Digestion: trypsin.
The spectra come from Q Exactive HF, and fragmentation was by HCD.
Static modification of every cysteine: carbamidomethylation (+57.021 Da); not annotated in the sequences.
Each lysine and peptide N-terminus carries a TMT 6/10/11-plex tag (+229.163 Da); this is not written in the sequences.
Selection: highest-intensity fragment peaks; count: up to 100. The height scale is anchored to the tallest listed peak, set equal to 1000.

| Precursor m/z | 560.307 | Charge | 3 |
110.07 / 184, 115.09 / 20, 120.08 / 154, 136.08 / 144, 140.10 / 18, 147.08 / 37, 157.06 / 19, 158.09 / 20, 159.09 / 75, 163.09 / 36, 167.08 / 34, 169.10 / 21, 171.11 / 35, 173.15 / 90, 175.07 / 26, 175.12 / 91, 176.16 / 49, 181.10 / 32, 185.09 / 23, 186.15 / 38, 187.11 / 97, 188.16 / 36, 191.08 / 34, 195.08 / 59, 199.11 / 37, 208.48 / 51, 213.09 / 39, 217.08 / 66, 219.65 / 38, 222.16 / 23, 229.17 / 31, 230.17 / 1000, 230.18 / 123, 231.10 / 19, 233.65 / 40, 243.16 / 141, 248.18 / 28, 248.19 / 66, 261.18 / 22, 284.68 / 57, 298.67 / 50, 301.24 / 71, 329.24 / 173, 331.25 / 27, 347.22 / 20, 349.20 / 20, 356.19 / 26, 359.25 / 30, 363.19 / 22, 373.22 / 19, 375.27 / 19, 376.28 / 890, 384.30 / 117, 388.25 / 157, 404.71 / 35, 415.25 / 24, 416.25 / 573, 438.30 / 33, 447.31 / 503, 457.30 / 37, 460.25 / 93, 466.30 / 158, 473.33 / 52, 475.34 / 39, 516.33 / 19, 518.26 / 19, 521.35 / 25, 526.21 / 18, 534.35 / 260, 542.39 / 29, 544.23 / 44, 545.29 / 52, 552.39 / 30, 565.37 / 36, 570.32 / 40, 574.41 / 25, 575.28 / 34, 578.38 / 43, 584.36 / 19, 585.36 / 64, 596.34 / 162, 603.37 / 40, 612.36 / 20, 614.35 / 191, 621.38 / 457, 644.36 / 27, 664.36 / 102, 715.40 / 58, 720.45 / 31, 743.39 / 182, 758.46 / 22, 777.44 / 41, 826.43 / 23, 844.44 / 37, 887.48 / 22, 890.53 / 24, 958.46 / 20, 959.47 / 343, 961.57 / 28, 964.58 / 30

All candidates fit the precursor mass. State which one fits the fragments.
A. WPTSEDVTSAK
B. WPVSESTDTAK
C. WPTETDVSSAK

Answer: C
Ion matches (b and y): 5 for A, 3 for B and 10 for C.

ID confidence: 0.99
Assignments: 376.28 = y1+, 447.31 = y2+, 534.35 = y3+, 621.38 = y4+, 720.45 = y5+, 416.25 = b1+, 614.35 = b3+, 743.39 = b4+, 844.44 = b5+, 959.47 = b6+, 359.25 = y1-NH3+, 516.33 = y3-H2O+, 603.37 = y4-H2O+, 460.25 = y7-NH3++, 596.34 = b3-H2O+, 826.43 = b5-H2O+, 388.25 = a1+, 715.40 = a4+, 147.08 = internal SS-CO, 157.06 = internal SS-H2O, 169.10 = internal VS-H2O, 171.11 = internal PT-CO, 175.07 = internal SS, 181.10 = internal PT-H2O, 187.11 = internal VS, 199.11 = internal PT, 213.09 = internal TE-H2O, 217.08 = internal TD, 231.10 = internal TE, 544.23 = internal PTETD, 159.09 = imm W, 230.17 = cleaved tag